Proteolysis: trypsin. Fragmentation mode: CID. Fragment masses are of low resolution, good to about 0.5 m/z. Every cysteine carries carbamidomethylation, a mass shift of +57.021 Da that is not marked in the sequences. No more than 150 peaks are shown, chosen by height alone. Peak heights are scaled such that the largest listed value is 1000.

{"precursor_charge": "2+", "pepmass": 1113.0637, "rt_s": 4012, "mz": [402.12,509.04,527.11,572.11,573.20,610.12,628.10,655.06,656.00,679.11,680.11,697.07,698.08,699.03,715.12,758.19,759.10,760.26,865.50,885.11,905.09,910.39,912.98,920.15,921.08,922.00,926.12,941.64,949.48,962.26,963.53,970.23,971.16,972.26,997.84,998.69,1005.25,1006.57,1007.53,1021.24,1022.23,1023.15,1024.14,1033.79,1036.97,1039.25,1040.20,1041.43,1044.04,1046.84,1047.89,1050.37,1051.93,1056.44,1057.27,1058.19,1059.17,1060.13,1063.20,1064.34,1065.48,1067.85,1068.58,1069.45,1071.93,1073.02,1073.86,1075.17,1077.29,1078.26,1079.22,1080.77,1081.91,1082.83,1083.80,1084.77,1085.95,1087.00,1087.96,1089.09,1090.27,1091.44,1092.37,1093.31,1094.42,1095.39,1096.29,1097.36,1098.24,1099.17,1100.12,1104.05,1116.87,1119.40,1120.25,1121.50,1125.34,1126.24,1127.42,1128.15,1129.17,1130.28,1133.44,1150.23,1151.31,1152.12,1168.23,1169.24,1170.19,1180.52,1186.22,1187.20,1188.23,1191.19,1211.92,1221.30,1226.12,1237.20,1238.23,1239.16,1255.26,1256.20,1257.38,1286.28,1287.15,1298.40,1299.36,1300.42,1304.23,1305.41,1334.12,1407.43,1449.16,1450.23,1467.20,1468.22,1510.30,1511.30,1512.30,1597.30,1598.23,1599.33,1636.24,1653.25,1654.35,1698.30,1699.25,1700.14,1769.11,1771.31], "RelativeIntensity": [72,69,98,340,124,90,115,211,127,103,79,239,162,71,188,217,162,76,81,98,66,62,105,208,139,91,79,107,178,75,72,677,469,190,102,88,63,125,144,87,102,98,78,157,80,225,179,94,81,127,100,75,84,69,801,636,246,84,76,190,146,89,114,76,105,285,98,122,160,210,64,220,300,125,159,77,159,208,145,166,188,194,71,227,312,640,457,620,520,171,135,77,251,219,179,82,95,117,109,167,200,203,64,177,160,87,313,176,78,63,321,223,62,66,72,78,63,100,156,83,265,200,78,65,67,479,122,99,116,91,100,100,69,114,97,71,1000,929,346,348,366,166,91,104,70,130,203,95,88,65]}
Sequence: IVDQATSPNLESPDWGLNLR
Reliability: 0.99
Lower-ranked matches: none
Chemical formula: C97H153N27O33
Precursor error: +0.2 ppm
Share of listed intensity explained: 37%
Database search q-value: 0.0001
Neutral mass: 2224.113 Da
Order not shown by the fragments: V2-Q4, P8-N9, P13-D14, G16-L17, N18-R20
Fragment ions: 402.12 -> y3, 509.04 -> b5-H2O, 527.11 -> b5, 572.11 -> y5, 573.20 -> y5 M+1, 628.10 -> b6, 697.07 -> b7-H2O, 715.12 -> b7, 758.19 -> y6, 885.11 -> y16(2+), 926.12 -> b9, 970.23 -> y8, 971.16 -> y8 M+1, 1021.24 -> b10-H2O, 1022.23 -> b10-NH3, 1039.25 -> b10, 1056.44 -> y19(2+), 1057.27 -> y9, 1058.19 -> y9 M+1, 1150.23 -> b11-H2O, 1151.31 -> b11-H2O M+1, 1168.23 -> b11, 1186.22 -> y10, 1187.20 -> y10 M+1, 1237.20 -> b12-H2O, 1238.23 -> b12-NH3, 1239.16 -> b12-NH3 M+1, 1255.26 -> b12, 1256.20 -> b12 M+1, 1299.36 -> y11, 1300.42 -> y11 M+1, 1510.30 -> y13, 1511.30 -> y13 M+1, 1597.30 -> y14, 1598.23 -> y14 M+1